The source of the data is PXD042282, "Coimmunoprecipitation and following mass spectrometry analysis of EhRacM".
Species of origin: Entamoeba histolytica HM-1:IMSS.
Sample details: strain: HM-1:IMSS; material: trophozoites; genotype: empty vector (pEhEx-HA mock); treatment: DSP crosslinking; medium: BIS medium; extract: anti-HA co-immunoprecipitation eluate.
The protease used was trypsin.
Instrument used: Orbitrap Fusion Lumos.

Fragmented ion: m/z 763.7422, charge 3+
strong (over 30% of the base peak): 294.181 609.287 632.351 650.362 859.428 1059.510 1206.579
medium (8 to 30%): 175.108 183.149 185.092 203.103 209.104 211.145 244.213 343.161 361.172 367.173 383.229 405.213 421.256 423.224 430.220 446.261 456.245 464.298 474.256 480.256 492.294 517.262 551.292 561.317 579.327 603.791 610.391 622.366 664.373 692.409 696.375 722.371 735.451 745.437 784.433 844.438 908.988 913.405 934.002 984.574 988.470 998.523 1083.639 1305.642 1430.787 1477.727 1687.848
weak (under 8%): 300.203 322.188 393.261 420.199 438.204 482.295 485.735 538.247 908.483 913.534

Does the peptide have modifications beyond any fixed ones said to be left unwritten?
None.

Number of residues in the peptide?
The peptide has 21 residues.

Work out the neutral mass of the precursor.
Subtract 1.00728 from the m/z and multiply the result by 3: 2288.205 Da.

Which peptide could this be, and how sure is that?
#1 TTTGLKPITAVFAEHIADEFK (99%)

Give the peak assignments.
- 294.181: y2
- 423.224: y3
- 538.247: y4
- 609.287: y5
- 722.371: y6
- 859.428: y7
- 430.220: y7^2
- 988.470: y8
- 1059.510: y9
- 1206.579: y10
- 603.791: y10^2
- 1305.642: y11
- 1477.727: y13
- 844.438: y15^2
- 908.483: y16^2
- 696.375: y19^3
- 203.103: b2
- 361.172: b4
- 474.256: b5
- 913.534: b9
- 984.574: b10
- 1083.639: b11
- 1430.787: b14
- 784.433: b15^2
- 934.002: b18^2
- 998.523: b19^2
- 405.213: y3-18
- 485.735: y8-18^2
- 185.092: b2-18
- 343.161: b4-18
- 456.245: b5-18
- 175.108: a2
- 446.261: a5
- 183.149: int(PI-28)
- 211.145: int(PI)
- 322.188: int(HIA)
- 383.229: int(PITA)
- 482.295: int(PITAV)
- 908.988: y16^2 isotope